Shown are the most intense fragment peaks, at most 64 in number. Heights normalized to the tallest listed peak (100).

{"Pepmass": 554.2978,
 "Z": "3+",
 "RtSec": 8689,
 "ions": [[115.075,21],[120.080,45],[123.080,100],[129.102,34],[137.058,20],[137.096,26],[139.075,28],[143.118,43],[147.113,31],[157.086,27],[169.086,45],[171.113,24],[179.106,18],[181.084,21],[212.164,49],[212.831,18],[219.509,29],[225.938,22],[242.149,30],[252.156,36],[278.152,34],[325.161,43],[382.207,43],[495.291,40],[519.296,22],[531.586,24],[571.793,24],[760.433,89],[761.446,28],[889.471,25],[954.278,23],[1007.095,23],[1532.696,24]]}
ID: AVQTLQMELQQIMK
Estimated confidence: 90%
Monoisotopic mass: 1659.8688 Da
Mass error: +1.7 ppm
Explained intensity: 35%
Backbone bonds with an ion: 6 of 13
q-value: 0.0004
Protein's organism: Mus musculus
Measured neutral mass: 1659.872 Da
Residues whose order the peaks leave open: A1-V2, Q3-M7, L9-Q10, Q11-I12
Annotation: 129.102 y1-H2O, 143.118 a2, 147.113 y1, 171.113 b2, 278.152 y2, 382.207 b4-H2O, 495.291 b5-H2O, 519.296 y4, 760.433 y6, 889.471 y7

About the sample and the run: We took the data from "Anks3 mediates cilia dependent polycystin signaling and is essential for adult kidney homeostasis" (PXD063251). The material is from Mus musculus. Recorded for this sample: strain: Pkd1 flox/flox; Pax8rtTA; TetOCre; material: primary kidney cell culture; extract: anti-Anks3 immunoprecipitate, 75 kDa gel band. The digestion used trypsin. MS instrument: Q Exactive Plus.